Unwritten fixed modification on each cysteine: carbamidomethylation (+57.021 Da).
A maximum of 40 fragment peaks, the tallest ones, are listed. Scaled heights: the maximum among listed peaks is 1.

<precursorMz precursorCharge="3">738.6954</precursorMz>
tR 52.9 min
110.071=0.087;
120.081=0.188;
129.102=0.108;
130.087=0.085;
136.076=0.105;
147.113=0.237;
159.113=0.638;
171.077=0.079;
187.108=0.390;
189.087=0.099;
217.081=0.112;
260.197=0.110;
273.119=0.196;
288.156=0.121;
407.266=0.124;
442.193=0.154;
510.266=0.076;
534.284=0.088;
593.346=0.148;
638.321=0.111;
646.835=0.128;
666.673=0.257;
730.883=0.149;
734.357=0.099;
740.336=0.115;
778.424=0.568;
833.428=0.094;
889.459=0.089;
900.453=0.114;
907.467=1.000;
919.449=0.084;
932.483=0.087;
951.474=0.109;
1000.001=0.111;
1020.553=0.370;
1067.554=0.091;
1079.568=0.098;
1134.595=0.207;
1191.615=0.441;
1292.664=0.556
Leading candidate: TDPTDDTIYLFVVSHPEHK [0.90]
Explained intensity: 23% | Cleavages seen: 8 of 18 | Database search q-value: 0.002 | Measured neutral mass: 2213.064 Da | Stretches of unproven order: T1-D2, P3-T4, D5-L10, S14-H15, P16-H18
Explained peaks: 110.071 imm. H, 120.081 imm. F, 129.102 y1-H2O, 130.087 y1-NH3, 136.076 imm. Y, 147.113 y1, 189.087 a2, 217.081 b2, 510.266 y4, 666.673 y17+++, 734.357 y6, 833.428 y7, 900.453 y15++, 932.483 y8, 1079.568 y9

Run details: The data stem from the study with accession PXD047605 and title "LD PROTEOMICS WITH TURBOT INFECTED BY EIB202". Species of origin: Scophthalmus maximus. Sample conditions: material: liver lipid droplets; time: 48 hours post-injection; treatment: PBS injection (control). The peptides come from proteins digested with trypsin. The instrument was Q Exactive HF, and the fragmentation method was HCD.